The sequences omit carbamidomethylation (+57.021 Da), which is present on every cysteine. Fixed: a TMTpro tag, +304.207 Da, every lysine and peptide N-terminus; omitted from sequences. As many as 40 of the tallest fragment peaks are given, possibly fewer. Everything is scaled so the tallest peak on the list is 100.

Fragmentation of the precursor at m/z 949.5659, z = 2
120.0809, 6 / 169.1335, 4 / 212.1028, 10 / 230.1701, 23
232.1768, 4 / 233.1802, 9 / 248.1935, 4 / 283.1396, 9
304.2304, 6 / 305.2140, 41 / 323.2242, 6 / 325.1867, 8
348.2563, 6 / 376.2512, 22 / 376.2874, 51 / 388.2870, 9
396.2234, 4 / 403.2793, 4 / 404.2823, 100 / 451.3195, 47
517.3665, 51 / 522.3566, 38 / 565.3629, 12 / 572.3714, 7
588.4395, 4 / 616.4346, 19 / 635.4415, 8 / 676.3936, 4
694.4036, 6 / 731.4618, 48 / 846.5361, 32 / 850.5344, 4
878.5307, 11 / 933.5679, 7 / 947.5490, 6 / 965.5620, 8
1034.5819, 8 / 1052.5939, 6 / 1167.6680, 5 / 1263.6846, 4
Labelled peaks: y1 +K 451.32 | y2 +A 522.36 | y3 +I 635.44 | y5 +PN 846.54 | y6 +S 933.57 | y8 +FS 1167.67 | b1 +V 404.28 | b2 +I 517.37 | b3 +V 616.43 | b4 +D 731.46 | b5 +F 878.53 | b6 +S 965.56 | b7 +S 1052.59 | b9 +PN 1263.68 | b6-18 947.55 | b7-18 1034.58 | a1 376.29 | a3 588.44 | a5 850.53 | int(PN) 212.10 | int(PNI) 325.19 | int(PNIA) 396.22 | Imm-F 120.08 | whole tag 305.21
Likeliest peptide: VIVDFSSPNIAK, very high
Precursor error: +0.1 ppm; Backbone bonds with an ion: 10 of 11; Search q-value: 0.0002; Protein match: Arginine--tRNA ligase, cytoplasmic (Rars1, P40329); Protein positions: 194-205; Species: Rattus norvegicus; Neutral mass: 1897.117 Da; Order not shown by the fragments: P8-N9

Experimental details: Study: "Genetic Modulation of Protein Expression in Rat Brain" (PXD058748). Organism of origin: Rattus norvegicus. The sample: material: whole brain. Protein cleavage by trypsin. Acquired on Orbitrap Fusion with HCD.